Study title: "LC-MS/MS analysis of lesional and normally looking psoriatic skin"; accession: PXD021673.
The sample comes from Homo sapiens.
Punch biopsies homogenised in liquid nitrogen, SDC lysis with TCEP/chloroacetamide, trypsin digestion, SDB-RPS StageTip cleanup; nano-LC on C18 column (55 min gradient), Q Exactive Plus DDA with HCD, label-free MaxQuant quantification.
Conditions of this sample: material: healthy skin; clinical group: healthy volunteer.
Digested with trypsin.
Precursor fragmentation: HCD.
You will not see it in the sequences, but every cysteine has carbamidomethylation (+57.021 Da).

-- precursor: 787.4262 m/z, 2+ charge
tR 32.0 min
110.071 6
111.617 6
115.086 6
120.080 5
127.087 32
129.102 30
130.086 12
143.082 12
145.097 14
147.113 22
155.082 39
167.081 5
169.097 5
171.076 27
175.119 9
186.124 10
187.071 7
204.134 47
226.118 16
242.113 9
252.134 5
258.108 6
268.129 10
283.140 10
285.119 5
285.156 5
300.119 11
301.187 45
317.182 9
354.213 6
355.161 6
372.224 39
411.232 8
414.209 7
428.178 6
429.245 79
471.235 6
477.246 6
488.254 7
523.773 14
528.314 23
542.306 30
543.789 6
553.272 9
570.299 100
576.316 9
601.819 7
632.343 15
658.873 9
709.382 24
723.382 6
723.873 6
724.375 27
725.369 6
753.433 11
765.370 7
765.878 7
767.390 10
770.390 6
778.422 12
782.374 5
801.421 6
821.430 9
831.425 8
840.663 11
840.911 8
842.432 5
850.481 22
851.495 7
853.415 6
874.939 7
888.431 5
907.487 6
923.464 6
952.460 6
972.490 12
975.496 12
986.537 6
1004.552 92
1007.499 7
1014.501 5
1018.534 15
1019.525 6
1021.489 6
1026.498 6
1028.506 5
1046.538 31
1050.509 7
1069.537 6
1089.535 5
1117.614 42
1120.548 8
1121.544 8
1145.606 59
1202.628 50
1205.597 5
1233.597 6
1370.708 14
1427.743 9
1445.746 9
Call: AGERGVPGPPGAVGPAGK
How sure: 99%
Mods: none; Elemental formula: C68H112N22O21; Calculated monoisotopic mass: 1572.8372 Da; Explained intensity: 66%; Neutral mass: 1572.838 Da; Stretches of unproven order: A1-E3, P7-G8, P10-G11, P15-A16
Explained peaks: y1 = 147.11, y2 = 204.13, y4 = 372.22, y5 = 429.25, y6 = 528.31, y9 = 753.43, y10 = 850.48, y12 = 1004.55, y15++ = 658.87, b3 = 258.11, b4 = 414.21, b5 = 471.24, b6 = 570.30, b8 = 724.38, b9 = 821.43, b11 = 975.50, b11++ = 488.25, b12 = 1046.54, b12++ = 523.77, b13 = 1145.61, b14 = 1202.63, b14++ = 601.82, b16 = 1370.71, b17 = 1427.74, y1-H2O = 129.10, y1-NH3 = 130.09, y2-H2O = 186.12, y4-H2O = 354.21, b6-NH3 = 553.27, a6 = 542.31, a13 = 1117.61, prec-H2O++ = 778.42, internal-PG-CO = 127.09, internal-PG = 155.08, internal-PA = 169.10, internal-GE = 187.07, internal-PGA = 226.12, internal-PGP = 252.13, internal-GPAG = 283.14, internal-GAVG = 285.16, internal-PGPPGA = 477.25